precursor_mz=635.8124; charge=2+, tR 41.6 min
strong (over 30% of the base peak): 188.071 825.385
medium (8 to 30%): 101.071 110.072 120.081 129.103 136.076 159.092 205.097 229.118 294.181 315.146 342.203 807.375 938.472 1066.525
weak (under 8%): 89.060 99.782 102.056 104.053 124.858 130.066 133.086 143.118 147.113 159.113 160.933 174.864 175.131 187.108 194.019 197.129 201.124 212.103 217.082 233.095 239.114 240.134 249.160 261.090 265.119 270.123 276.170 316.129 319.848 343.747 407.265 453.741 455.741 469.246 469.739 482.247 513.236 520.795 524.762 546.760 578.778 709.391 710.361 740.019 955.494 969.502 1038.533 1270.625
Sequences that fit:
1) HTRSVEDLQW | 0.99
Chemical formula: C55H83N17O18 | Monoisotopic mass: 1269.6102 Da | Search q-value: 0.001 | Organism: Homo sapiens | Residues the ladder does not order: H1-T2, R3-S4, V5-E6
Ion assignments: 101.071 imm Q; 102.056 imm E; 110.072 imm H; 159.092 imm W; 159.113 SV-CO internal; 187.108 SV internal; 201.124 VE-CO internal; 205.097 y1; 229.118 VE internal; 239.114 b2; 315.146 y2-H2O; 316.129 y2-NH3; 469.739 b8++; 482.247 b4; 524.762 b9-H2O++; 710.361 b6; 807.375 b7-H2O; 825.385 b7; 938.472 b8; 1038.533 a9; 1066.525 b9; 1270.625 parent

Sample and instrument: Species: Homo sapiens. Sample details: material: ovarian tumor tissue; clinical group: high-grade serous ovarian carcinoma; extract: MHC class I immunoprecipitated peptides (W6/32). A protease was not used on the sample before the peptides were measured. Instrument used: Q Exactive HF.